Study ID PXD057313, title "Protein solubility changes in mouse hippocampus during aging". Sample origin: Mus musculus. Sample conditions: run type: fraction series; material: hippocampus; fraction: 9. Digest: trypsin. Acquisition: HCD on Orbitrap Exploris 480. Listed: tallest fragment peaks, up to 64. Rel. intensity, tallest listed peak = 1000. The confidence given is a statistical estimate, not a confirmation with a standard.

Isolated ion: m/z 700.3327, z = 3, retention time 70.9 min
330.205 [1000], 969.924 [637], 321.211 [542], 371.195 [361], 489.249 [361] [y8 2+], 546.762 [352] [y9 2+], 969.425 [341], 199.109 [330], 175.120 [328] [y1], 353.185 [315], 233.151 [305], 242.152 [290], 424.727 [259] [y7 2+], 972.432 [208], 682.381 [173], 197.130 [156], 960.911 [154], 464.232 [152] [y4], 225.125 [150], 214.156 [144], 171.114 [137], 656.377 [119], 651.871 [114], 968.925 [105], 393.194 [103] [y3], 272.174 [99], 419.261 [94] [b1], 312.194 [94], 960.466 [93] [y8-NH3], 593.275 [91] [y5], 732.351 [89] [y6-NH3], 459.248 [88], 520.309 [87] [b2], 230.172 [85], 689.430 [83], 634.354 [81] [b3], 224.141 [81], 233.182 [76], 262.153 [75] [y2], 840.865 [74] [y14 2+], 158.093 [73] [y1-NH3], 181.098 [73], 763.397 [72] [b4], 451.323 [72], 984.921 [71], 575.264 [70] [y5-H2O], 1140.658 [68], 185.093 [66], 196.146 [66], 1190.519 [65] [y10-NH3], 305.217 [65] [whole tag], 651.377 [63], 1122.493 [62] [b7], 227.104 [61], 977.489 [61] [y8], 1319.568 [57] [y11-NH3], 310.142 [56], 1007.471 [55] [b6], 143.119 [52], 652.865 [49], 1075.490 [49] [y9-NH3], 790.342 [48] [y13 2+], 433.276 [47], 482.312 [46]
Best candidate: [TMTpro]-NTNEEDDEVREAMSR (99%)
Mods: a TMTpro tag on the N-terminus | Elemental formula: C76[13C]7H136N24[15N]2O35S | Calculated monoisotopic mass: 2097.9558 Da | Precursor error: +9.8 ppm | Explained intensity: 29% | Backbone bonds with an ion: 12 of 14 | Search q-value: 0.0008 | From protein: Double-strand break repair protein MRE11 (Mre11, Q61216) | Protein positions: 512-526 | Protein's organism: Mus musculus | Residues the ladder does not order: E5-D6, V9-R10